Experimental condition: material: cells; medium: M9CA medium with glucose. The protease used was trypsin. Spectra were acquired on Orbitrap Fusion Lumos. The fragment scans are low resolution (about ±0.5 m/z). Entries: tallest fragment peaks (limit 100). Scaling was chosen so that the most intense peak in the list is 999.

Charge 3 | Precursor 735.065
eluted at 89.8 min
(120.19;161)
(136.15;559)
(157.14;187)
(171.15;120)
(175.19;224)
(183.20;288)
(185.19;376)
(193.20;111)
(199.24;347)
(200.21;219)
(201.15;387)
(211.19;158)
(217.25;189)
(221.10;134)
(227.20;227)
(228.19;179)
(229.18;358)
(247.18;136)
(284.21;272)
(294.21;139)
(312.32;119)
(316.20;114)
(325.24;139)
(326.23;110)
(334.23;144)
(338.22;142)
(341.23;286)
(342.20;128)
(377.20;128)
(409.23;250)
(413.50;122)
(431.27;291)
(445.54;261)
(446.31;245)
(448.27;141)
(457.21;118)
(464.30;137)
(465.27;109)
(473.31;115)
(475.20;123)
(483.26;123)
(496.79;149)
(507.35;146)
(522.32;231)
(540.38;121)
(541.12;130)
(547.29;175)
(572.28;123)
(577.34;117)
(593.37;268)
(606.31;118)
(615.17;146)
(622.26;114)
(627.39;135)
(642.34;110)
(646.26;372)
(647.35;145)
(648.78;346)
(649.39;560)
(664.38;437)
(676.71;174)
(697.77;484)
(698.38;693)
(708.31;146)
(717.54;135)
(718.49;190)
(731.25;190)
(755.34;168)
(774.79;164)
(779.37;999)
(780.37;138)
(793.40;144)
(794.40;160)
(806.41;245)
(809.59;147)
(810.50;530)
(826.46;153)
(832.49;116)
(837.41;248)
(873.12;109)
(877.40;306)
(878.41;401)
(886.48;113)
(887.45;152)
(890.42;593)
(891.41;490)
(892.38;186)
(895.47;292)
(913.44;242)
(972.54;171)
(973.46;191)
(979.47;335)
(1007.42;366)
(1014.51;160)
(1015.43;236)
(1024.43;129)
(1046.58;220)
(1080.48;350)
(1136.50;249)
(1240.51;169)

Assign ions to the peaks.
| m/z | ion |
|---|---|
| 175.19 | y1 +R |
| 338.22 | y2 +Y |
| 409.23 | y3 +A |
| 522.32 | y4 +I |
| 593.37 | y5 +A |
| 664.38 | y6 +A |
| 779.37 | y7 +D |
| 878.41 | y8 +V |
| 979.47 | y9 +T |
| 1080.48 | y10 +T |
| 887.45 | y17++ |
| 185.19 | b2 +AI |
| 284.21 | b3 +V |
| 431.27 | b4 +M(ox) |
| 642.34 | b6 +PN |
| 755.34 | b7 +L |
| 826.46 | b8 +A |
| 913.44 | b9 +S |
| 895.47 | b9-H2O |
| 646.26 | y12++ or y6-H2O |
| 136.15 | imm(Y) |
| 780.37 | y7 13C |

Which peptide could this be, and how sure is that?
AIVM(ox)PNLASPITTVDAAIAYR
Probability: 99%